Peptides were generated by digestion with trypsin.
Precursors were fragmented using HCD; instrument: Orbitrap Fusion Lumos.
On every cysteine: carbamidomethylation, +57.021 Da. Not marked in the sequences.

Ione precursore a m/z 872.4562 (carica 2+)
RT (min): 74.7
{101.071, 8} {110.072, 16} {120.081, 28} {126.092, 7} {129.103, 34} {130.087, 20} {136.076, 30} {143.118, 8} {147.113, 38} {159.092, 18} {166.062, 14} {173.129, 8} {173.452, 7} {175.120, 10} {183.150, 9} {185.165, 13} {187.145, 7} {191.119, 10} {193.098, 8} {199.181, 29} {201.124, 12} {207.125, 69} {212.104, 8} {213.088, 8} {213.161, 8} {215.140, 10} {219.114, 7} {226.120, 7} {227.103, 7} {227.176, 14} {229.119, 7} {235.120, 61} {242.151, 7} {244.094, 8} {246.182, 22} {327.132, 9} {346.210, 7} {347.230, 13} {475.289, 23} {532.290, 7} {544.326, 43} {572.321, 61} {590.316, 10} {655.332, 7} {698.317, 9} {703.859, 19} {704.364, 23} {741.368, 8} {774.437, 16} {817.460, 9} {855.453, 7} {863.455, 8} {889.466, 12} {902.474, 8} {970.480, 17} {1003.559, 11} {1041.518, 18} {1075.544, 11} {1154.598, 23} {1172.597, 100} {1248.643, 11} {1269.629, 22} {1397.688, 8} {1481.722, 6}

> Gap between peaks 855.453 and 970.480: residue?
It works out to 115.027, which fits aspartate (D) (residue mass 115.027).

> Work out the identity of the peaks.
immonium Q at 101.071; immonium H at 110.072; y1-H2O at 129.103; y1-NH3 at 130.087; y1 at 147.113; immonium W at 159.092; internal TV-CO at 173.129; internal LL-CO at 199.181; internal TV at 201.124; internal PH-CO at 207.125; internal LL at 227.176; internal LD at 229.119; internal PH at 235.120; internal DQ at 244.094; y2 at 246.182; y3 at 347.230; y4 at 475.289; a5 at 544.326; b5 at 572.321; y5 at 590.316; y11^2+ at 655.332; internal PWDALD at 698.317; y12^2+ at 703.859; y12^2+ iso1 at 704.364; y7 at 774.437; b7 at 855.453; p-H2O^2+ at 863.455; y8 at 889.466; b8 at 970.480; b9 at 1041.518; y9 at 1075.544; b10 at 1154.598; y10 at 1172.597; b11 at 1269.629; b12 at 1397.688; b13-NH3 at 1481.722

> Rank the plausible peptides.
#1 (pyro)-QLLPHPWDALDQTVK, probability 99%